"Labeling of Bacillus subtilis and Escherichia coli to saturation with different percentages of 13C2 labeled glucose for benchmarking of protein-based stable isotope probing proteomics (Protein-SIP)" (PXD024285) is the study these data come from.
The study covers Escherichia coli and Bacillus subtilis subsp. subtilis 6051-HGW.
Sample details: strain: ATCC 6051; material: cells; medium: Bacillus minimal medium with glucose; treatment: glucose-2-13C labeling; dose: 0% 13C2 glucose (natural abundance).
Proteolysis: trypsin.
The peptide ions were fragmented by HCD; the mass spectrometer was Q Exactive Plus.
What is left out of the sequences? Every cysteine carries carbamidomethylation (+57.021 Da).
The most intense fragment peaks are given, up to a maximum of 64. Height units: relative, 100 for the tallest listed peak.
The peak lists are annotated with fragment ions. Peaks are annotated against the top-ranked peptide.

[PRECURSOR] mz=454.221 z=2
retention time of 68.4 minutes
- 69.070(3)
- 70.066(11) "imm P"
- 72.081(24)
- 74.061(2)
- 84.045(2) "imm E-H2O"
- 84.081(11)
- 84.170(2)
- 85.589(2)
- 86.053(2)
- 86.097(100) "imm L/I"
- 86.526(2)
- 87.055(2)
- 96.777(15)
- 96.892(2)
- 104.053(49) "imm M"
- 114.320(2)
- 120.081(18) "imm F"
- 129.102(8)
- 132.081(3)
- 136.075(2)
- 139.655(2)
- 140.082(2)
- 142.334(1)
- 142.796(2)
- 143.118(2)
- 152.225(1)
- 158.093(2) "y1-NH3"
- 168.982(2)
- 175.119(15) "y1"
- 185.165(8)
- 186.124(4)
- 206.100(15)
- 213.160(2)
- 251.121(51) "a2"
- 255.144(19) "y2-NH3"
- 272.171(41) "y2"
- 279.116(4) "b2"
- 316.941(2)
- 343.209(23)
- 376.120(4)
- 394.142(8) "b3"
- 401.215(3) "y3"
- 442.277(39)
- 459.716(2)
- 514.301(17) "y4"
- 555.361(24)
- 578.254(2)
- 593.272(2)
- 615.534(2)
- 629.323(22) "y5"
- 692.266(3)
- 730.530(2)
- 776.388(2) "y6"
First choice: MFDIEPR (confident)
PTMs: none
Molecular formula: C40H62N10O12S
Share of listed intensity explained: 62%
Backbone bonds with an ion: 6 of 6
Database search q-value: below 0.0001
Protein: Phosphate acetyltransferase (pta, P39646)
Taxon: Bacillus subtilis